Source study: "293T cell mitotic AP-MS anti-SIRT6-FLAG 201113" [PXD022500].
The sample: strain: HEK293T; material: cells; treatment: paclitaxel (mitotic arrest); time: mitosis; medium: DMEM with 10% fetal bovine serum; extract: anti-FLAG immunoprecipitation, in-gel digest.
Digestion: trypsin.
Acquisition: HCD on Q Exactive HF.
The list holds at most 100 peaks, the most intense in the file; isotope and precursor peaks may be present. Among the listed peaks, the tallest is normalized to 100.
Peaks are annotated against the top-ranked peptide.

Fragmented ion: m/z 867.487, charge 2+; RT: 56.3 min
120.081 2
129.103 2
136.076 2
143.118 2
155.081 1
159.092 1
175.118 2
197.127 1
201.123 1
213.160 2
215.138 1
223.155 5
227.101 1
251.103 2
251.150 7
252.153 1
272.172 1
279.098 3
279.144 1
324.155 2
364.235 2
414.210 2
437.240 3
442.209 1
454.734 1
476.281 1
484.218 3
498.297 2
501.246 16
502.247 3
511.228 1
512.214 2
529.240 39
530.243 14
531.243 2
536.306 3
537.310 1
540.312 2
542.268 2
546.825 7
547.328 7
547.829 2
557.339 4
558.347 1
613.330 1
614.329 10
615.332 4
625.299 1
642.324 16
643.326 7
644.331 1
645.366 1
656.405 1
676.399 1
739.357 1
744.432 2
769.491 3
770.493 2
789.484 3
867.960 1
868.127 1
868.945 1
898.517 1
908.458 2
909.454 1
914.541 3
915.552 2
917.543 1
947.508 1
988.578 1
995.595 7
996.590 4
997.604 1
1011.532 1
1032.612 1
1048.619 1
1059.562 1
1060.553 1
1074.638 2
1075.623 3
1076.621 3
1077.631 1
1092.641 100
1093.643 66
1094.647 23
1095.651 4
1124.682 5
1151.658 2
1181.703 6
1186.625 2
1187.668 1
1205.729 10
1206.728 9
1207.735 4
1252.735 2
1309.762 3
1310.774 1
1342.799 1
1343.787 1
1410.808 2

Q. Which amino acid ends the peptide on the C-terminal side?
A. R (arginine).

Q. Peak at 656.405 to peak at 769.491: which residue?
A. The separation is 113.086, consistent with leucine or isoleucine (L/I) at residue mass 113.084.

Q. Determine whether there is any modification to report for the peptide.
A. No, there is none to report.

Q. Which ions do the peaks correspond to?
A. [(136.076, "Y immonium"), (175.118, "y1"), (197.127, "VP internal"), (213.160, "IV internal"), (215.138, "TL internal"), (223.155, "LH-CO internal"), (227.101, "PE internal"), (251.103, "a2"), (251.150, "LH internal"), (252.153, "LH internal isotope"), (279.098, "b2"), (324.155, "PPE internal"), (364.235, "LHL internal"), (437.240, "LPPE internal"), (498.297, "y9²⁺"), (501.246, "a4"), (502.247, "a4 isotope"), (511.228, "b4-H2O"), (529.240, "b4"), (530.243, "b4 isotope"), (531.243, "b4 2nd isotope"), (536.306, "PPEIV internal"), (537.310, "PPEIV internal isotope"), (540.312, "y5-NH3"), (546.825, "y10²⁺"), (547.328, "y10²⁺ isotope"), (547.829, "y10²⁺ 2nd isotope"), (557.339, "y5"), (558.347, "y5 isotope"), (614.329, "a5"), (615.332, "a5 isotope"), (642.324, "b5"), (643.326, "b5 isotope"), (644.331, "b5 2nd isotope"), (656.405, "y6"), (769.491, "y7"), (770.493, "y7 isotope"), (995.595, "y9"), (996.590, "y9 isotope"), (1074.638, "y10-H2O"), (1075.623, "y10-NH3"), (1076.621, "y10-NH3 isotope"), (1077.631, "y10-NH3 2nd isotope"), (1092.641, "y10"), (1093.643, "y10 isotope"), (1094.647, "y10 2nd isotope"), (1095.651, "y10 3rd isotope"), (1205.729, "y11"), (1206.728, "y11 isotope"), (1207.735, "y11 2nd isotope"), (1342.799, "y12")]

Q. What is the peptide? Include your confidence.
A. DYLHLPPEIVPATLR
Conf.: 0.99

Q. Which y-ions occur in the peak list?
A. y1, y5, y6, y7, y9, y10, y11 and y12.